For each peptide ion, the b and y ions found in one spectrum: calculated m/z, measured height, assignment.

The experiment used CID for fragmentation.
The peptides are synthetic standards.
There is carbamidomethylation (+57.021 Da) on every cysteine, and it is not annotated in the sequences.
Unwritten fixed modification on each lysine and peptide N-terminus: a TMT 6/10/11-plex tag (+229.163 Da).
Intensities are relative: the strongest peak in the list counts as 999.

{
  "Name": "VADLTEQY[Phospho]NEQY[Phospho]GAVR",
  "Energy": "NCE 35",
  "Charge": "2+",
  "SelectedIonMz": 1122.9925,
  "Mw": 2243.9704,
  "peak_mz": [329.239, 345.224, 400.276, 402.246, 515.303, 628.387, 630.228, 645.276, 694.258, 729.434, 758.779, 773.334, 809.303, 858.477, 865.845, 902.377, 923.358, 958.877, 986.536, 1016.420, 1229.565, 1259.449, 1343.608, 1387.508, 1472.651, 1600.709, 1617.598, 1730.682, 1843.739, 1845.709, 1900.760, 1916.746, 1971.798],
  "RelativeIntensity": [100, 20, 170, 110, 999, 240, 30, 110, 20, 240, 30, 30, 30, 330, 40, 50, 20, 240, 200, 360, 180, 120, 100, 10, 130, 110, 180, 380, 30, 60, 80, 90, 20],
  "ann": ["b1", "y3", "b2", "y4", "b3", "b4", "y9^2+", "y5", "y10^2+", "b5", "y11^2+", "y6", "y12^2+", "b6", "y13^2+", "y7", "y14^2+", "y15^2+", "b7", "y8", "b8", "y9", "b9", "y10", "b10", "b11", "y12", "y13", "b12", "y14", "b13", "y15", "b14"]
}

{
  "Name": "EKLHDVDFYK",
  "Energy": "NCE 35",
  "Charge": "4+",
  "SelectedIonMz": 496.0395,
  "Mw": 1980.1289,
  "peak_mz": [270.173, 322.876, 343.707, 361.218, 376.276, 384.868, 394.241, 401.221, 415.281, 432.583, 481.606, 483.810, 535.961, 539.339, 541.324, 590.858, 648.372, 686.407, 721.906, 801.434, 803.438],
  "RelativeIntensity": [30, 20, 40, 390, 370, 200, 300, 20, 30, 999, 220, 60, 70, 330, 200, 110, 400, 140, 250, 140, 10],
  "ann": ["y2^2+", "b4^3+", "y3^2+", "b5^3+", "y1", "y7^3+", "b6^3+", "y4^2+", "b3^2+", "b7^3+", "b8^3+", "b4^2+", "b9^3+", "y2", "b5^2+", "b6^2+", "b7^2+", "y3", "b8^2+", "y4", "b9^2+"]
}

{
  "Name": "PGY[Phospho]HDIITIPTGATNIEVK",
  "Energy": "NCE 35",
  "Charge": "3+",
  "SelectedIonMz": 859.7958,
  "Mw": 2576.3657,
  "peak_mz": [327.223, 359.239, 376.276, 416.260, 440.184, 475.344, 496.726, 502.303, 530.814, 553.268, 581.337, 603.792, 604.387, 627.274, 629.864, 660.334, 686.406, 708.860, 717.471, 736.930, 759.384, 764.333, 787.895, 793.472, 823.413, 831.514, 850.014, 873.937, 879.360, 930.958, 932.561, 976.057, 987.500, 992.444, 1003.599, 1052.022, 1060.620, 1097.572, 1101.556, 1105.528, 1126.082, 1161.668, 1206.576, 1258.720, 1319.660, 1371.804, 1472.852],
  "RelativeIntensity": [20, 20, 230, 20, 120, 110, 210, 20, 20, 280, 70, 180, 310, 40, 759, 180, 130, 50, 150, 100, 50, 80, 90, 100, 130, 310, 40, 30, 60, 130, 170, 20, 250, 70, 90, 90, 100, 20, 220, 100, 30, 100, 30, 999, 290, 30, 40],
  "ann": ["b1", "y4^2+", "y1", "y5^2+", "b5^2+", "y2", "b6^2+", "y7^2+", "y8^2+", "b7^2+", "y9^2+", "b8^2+", "y3", "b3", "y10^2+", "b9^2+", "y11^2+", "b10^2+", "y4", "y12^2+", "b11^2+", "b4", "b12^2+", "y13^2+", "b13^2+", "y5", "y14^2+", "b14^2+", "b5", "b15^2+", "y6", "y16^2+", "b16^2+", "b6", "y7", "b17^2+", "y8", "y17^2+", "b18^2+", "b7", "y18^2+", "y9", "b8", "y10", "b9", "y11", "y12"]
}

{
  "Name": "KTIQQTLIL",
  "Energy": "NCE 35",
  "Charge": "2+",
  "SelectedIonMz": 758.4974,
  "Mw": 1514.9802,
  "peak_mz": [465.313, 529.342, 579.866, 587.376, 636.408, 692.950, 801.560, 929.567, 1057.677, 1271.809],
  "RelativeIntensity": [20, 80, 380, 20, 999, 649, 20, 20, 20, 10],
  "ann": ["b4^2+", "b5^2+", "b6^2+", "y5", "b7^2+", "b8^2+", "b3", "y8", "b5", "b7"]
}